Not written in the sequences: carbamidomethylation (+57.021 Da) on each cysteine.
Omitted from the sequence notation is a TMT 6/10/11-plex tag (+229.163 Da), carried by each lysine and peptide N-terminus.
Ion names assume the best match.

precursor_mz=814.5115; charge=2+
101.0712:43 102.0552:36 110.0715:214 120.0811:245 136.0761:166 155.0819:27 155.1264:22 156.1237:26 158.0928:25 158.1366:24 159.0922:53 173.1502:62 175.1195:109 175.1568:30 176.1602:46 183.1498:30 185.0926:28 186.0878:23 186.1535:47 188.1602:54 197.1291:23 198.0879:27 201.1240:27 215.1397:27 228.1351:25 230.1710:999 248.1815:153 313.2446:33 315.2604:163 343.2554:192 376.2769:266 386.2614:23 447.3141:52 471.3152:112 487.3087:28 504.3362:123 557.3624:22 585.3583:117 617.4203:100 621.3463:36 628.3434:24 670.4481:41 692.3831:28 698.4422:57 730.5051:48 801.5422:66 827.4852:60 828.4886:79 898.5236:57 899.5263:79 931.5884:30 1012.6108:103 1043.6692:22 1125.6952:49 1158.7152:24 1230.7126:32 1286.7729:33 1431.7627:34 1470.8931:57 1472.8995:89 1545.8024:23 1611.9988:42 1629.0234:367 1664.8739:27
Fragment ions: 230.1710 (intact tag); 376.2769 (y1); 343.2554 (b1); 315.2604 (a1); 504.3362 (y2); 585.3583 (b3); 471.3152 (b2); 617.4203 (y3); 801.5422 (y5); 827.4852 (b5); 898.5236 (b6); 698.4422 (b4); 730.5051 (y4); 101.0712 (Imm-Q); 670.4481 (a4); 102.0552 (Imm-E); 487.3087 (y2-NH3); 557.3624 (a3); 1043.6692 (y7)
Proposed sequence: IQNLEALLQK (99%)
Error: +0.6 ppm
Intensity explained: 48%
Bond coverage: 9 of 9
Source protein: Early endosome antigen 1 (EEA1, Q15075)
Order not fixed by the main ion series: none

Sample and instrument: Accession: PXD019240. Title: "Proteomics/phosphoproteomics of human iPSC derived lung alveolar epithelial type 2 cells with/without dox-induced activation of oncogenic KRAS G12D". Sample from Homo sapiens. Conditions of this sample: strain: iPSC line with NKX2-1 GFP and SFTPC tdTomato reporters; material: iPSC-derived alveolar epithelial type 2 cells; genotype: doxycycline-inducible KRAS G12D in AAVS1; extract: whole proteome; tmt mix: doxycycline vs vehicle. Proteolysis: trypsin. Spectra were acquired on Q Exactive HF-X. The software merged each recognised isotope cluster into one peak at charge 1.